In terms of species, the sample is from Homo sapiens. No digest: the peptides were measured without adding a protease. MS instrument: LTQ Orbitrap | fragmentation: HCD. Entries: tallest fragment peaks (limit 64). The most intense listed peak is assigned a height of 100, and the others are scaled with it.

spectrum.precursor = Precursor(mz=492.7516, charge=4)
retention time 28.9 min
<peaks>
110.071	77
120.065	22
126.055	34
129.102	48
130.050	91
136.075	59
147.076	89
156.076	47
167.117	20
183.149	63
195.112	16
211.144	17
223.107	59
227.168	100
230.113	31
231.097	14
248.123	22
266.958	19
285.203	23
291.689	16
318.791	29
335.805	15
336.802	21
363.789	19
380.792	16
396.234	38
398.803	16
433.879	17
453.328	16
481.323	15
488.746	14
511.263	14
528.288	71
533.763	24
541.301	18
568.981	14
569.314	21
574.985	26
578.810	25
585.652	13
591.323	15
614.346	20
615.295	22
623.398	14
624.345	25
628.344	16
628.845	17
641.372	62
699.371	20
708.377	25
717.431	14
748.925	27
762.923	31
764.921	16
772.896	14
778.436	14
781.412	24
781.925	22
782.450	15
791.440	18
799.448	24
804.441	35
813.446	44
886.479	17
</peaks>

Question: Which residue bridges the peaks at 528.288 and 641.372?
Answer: The residue mass of leucine or isoleucine (L/I) is 113.084, which matches the gap of 113.084.

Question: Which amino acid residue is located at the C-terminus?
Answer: N = asparagine.

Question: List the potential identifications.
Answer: RKPVEEYANCHLARAPN
Confidence in the match: high
Other possibilities: none close

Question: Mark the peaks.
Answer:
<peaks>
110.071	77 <imm(H)>
120.065	22 <n/a>
126.055	34 <n/a>
129.102	48 <n/a>
130.050	91 <n/a>
136.075	59 <imm(Y)>
147.076	89 <n/a>
156.076	47 <n/a>
167.117	20 <n/a>
183.149	63 <n/a>
195.112	16 <n/a>
211.144	17 <n/a>
223.107	59 <n/a>
227.168	100 <n/a>
230.113	31 <y(2)>
231.097	14 <n/a>
248.123	22 <n/a>
266.958	19 <n/a>
285.203	23 <b(2)>
291.689	16 <n/a>
318.791	29 <n/a>
335.805	15 <n/a>
336.802	21 <n/a>
363.789	19 <n/a>
380.792	16 <n/a>
396.234	38 <int ARAP>
398.803	16 <n/a>
433.879	17 <n/a>
453.328	16 <a(4)>
481.323	15 <b(4)>
488.746	14 <n/a>
511.263	14 <y(5)-NH3>
528.288	71 <y(5)>
533.763	24 <y(10)²⁺>
541.301	18 <n/a>
568.981	14 <n/a>
569.314	21 <n/a>
574.985	26 <n/a>
578.810	25 <n/a>
585.652	13 <n/a>
591.323	15 <n/a>
614.346	20 <n/a>
615.295	22 <y(11)²⁺>
623.398	14 <n/a>
624.345	25 <y(6)-NH3>
628.344	16 <n/a>
628.845	17 <n/a>
641.372	62 <y(6)>
699.371	20 <n/a>
708.377	25 <n/a>
717.431	14 <n/a>
748.925	27 <n/a>
762.923	31 <n/a>
764.921	16 <n/a>
772.896	14 <n/a>
778.436	14 <y(7)>
781.412	24 <n/a>
781.925	22 <n/a>
782.450	15 <n/a>
791.440	18 <n/a>
799.448	24 <n/a>
804.441	35 <n/a>
813.446	44 <n/a>
886.479	17 <n/a>
</peaks>

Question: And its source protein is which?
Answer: Serotransferrin (TF, P02787), residues 587 to 603.

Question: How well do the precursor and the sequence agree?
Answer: From the calculated m/z, 492.7522, an error of -1.2 ppm follows.

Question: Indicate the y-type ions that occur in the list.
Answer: y2, y5, y6, y7, y10 and y11.

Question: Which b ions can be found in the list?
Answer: b2 and b4.